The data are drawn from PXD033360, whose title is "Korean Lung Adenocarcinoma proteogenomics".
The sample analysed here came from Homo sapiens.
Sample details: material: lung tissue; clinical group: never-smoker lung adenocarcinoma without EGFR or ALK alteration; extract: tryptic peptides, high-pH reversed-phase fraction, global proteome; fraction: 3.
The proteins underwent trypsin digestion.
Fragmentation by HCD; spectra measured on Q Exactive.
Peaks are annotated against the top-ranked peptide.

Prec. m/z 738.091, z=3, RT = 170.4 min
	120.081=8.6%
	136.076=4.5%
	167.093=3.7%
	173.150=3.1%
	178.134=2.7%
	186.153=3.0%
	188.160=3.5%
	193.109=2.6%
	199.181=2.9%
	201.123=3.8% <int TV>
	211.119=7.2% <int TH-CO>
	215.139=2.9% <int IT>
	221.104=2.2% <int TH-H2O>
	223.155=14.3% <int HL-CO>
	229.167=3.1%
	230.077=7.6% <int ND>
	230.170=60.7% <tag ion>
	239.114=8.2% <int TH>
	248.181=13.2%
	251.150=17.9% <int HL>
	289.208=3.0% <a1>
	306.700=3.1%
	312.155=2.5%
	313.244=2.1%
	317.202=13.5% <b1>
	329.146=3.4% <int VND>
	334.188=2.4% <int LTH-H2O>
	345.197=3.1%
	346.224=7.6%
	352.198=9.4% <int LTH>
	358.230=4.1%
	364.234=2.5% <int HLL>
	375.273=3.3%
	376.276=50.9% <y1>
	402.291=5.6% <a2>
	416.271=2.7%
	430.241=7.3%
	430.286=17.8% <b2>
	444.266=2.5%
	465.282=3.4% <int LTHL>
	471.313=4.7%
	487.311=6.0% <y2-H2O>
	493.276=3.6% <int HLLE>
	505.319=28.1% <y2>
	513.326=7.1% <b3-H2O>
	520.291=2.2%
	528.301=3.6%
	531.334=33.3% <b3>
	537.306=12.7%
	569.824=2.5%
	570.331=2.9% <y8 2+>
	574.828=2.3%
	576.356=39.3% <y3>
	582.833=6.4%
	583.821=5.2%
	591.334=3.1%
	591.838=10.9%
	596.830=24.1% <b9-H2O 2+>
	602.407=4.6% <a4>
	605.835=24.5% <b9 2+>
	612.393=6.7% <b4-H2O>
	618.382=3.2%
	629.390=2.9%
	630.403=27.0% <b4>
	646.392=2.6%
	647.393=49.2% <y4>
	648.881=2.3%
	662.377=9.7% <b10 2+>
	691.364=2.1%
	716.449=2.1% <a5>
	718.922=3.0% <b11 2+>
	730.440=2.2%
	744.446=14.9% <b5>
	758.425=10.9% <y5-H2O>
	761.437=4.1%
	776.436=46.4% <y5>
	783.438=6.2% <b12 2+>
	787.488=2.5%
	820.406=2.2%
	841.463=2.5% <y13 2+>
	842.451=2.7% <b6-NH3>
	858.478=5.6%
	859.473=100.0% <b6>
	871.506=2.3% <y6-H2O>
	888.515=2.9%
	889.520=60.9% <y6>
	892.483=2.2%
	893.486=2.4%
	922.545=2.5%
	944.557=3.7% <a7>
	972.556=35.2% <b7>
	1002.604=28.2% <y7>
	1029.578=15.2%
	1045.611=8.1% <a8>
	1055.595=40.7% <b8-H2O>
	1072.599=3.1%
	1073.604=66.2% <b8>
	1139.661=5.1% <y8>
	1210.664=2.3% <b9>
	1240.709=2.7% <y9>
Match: [TMT6plex]-SITVNDLTHLLEAAEK[TMT6plex]
Match confidence: confident, 99%
Runners-up: nothing close
Elemental formula: C92[13C]8H168N22[15N]2O31 | Theoretical neutral mass: 2211.2516 Da | Cleavages seen: 15 of 15 | Protein: Sterile alpha motif domain-containing protein 9-like (SAMD9L, Q8IVG5) | Location: 1143-1158 | Species: Homo sapiens | Precursor neutral mass: 2211.251 Da | Order taken from the database: none